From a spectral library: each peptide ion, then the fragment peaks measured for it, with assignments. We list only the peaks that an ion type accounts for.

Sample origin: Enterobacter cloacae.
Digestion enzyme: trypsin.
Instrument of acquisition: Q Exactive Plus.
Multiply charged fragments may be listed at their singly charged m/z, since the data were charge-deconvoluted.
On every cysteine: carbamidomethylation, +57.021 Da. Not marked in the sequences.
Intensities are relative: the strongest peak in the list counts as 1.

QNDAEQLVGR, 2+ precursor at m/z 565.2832
84.045/0.20 E-18 immonium,
86.097/1.00 L/I immonium,
101.071/0.19 a1,
102.056/0.11 E immonium,
158.093/0.11 y1-17,
175.119/0.43 y1,
232.141/0.22 y2,
331.209/0.11 y3,
341.110/0.17 b3-17,
444.295/0.15 y4,
572.352/0.19 y5,
701.397/0.14 y6,
772.438/0.12 y7,
887.455/0.14 y8
Certainty: firm, 99%

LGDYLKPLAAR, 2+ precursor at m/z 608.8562
86.097/0.70 L/I immonium,
136.076/0.10 Y immonium,
175.120/0.21 y1,
286.140/0.30 b3,
336.120/0.13 int. GDY,
421.210/0.28 a4,
449.205/0.17 b4,
527.332/1.00 y5,
655.427/0.57 y6,
768.511/0.29 y7,
931.568/0.07 y8,
1046.602/0.12 y9,
1103.626/0.29 y10,
1216.709/0.96 precursor
Certainty: firm, 99%